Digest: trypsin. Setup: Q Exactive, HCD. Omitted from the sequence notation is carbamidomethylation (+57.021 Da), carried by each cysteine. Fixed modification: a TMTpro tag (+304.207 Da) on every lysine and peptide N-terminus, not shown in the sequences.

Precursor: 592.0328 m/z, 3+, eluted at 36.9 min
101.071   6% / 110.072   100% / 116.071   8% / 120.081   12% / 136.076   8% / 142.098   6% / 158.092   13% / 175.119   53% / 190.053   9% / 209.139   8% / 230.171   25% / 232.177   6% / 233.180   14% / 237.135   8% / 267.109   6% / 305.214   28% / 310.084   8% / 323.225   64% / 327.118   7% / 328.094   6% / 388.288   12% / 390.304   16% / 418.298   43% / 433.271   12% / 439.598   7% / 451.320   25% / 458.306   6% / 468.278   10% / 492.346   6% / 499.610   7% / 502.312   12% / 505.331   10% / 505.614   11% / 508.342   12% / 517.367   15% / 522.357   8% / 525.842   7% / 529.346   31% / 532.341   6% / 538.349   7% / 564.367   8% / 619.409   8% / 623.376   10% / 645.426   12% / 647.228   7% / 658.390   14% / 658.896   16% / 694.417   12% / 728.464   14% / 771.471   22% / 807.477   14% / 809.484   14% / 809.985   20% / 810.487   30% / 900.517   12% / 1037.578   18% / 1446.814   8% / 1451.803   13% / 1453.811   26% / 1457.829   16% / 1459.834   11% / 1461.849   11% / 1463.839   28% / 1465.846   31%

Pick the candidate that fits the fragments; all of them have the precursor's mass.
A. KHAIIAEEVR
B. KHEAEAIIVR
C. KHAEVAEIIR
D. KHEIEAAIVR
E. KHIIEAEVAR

Best fit: D
Matched b and y ions: 3 for A, 6 for B, 3 for C, 11 for D and 3 for E.

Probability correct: 99%
Matched peaks: 175.119 y1+, 458.306 y4+, 529.346 y5+, 658.390 y6+, 771.471 y7+, 900.517 y8+, 1037.578 y9+, 502.312 b3++, 623.376 b5++, 658.896 b6++, 694.417 b7++, 158.092 y1-NH3+, 110.072 immonium H, 305.214 cleaved tag